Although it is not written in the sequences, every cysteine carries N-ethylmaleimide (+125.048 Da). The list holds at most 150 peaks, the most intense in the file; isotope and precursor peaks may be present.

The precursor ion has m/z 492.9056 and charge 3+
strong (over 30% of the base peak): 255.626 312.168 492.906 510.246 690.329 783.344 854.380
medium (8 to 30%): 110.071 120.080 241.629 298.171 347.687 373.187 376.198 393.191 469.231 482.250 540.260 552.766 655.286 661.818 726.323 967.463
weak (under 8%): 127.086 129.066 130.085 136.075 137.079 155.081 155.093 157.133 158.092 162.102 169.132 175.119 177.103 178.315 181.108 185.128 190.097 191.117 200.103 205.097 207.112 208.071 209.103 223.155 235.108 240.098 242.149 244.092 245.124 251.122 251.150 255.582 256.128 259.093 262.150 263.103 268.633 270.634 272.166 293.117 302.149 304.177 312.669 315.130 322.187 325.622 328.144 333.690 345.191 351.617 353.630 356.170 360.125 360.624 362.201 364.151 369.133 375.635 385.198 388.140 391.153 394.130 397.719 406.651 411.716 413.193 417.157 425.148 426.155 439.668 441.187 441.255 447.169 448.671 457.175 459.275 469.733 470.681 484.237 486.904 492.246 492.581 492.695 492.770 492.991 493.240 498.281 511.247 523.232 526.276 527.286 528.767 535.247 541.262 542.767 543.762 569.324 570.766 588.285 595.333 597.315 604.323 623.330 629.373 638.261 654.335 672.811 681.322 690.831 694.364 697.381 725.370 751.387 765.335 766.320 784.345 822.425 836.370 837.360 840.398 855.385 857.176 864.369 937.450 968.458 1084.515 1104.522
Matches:
* PGFAHLAGADFMSR [confident, 99%]
Mods: none | Formula: C66H97N19O18S | Theoretical neutral mass: 1475.6980 Da | Mass error: -2.0 ppm | Explained intensity: 87% | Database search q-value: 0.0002 | Observed mass: 1475.695 Da | Specificity: one end was not made by the enzyme | Residues whose order the peaks leave open: none
Fragment ions:
854.380  y8
783.344  y7
492.906  precursor+++
510.246  b5
690.329  y13++
255.626  b5++
312.168  b6++
540.260  y4
655.286  y5
347.687  b7++
967.463  y9
482.250  a5
393.191  y3
469.231  b10++
552.766  y10++
726.323  y6
110.071  immonium H
376.198  b8++
120.080  immonium F
373.187  b4
661.818  y12++
155.081  b2
493.240  precursor+++ isotope
413.193  int GFAH
937.450  b10
262.150  y2
588.285  y11++
302.149  b3
623.330  b6
690.831  y13++ isotope
235.108  int DF-CO
175.119  y1
486.904  precursor-H2O+++
855.385  y8 isotope
251.150  int HL
356.170  int FAH
157.133  int LA-CO
751.387  b8
784.345  y7 isotope
209.103  int AH
411.716  b9++
345.191  a4
127.086  a2
694.364  b7
185.128  int LA
681.322  y13-H2O++
836.370  y8-H2O
822.425  b9
1084.515  b11
511.247  b5 isotope
1104.522  y10
245.124  y2-NH3
322.187  int AHL
223.155  int HL-CO
312.669  b6++ isotope
242.149  int LAG
595.333  a6
765.335  y7-H2O
484.237  y9++
542.767  b11++
968.458  y9 isotope
256.128  b5++ isotope
263.103  int DF
158.092  y1-NH3
837.360  y8-NH3
270.634  y4++
766.320  y7-NH3
244.092  int GAD
315.130  int AGAD
129.066  int AG
205.097  int GF
543.762  y10-H2O++
523.232  y4-NH3
469.733  b10++ isotope
181.108  int AH-CO
177.103  int GF-CO
541.262  y4 isotope
328.144  y5++
638.261  y5-NH3
200.103  int AGA

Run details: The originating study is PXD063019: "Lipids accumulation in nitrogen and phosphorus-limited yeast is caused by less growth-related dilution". Species listed for the study: Yarrowia lipolytica and Rhodotorula toruloides. Sample details: strain: IFO0880; material: cells; method: label-free data-dependent acquisition, Orbitrap Fusion Lumos. Cleaved with trypsin. How were the ions fragmented? By HCD.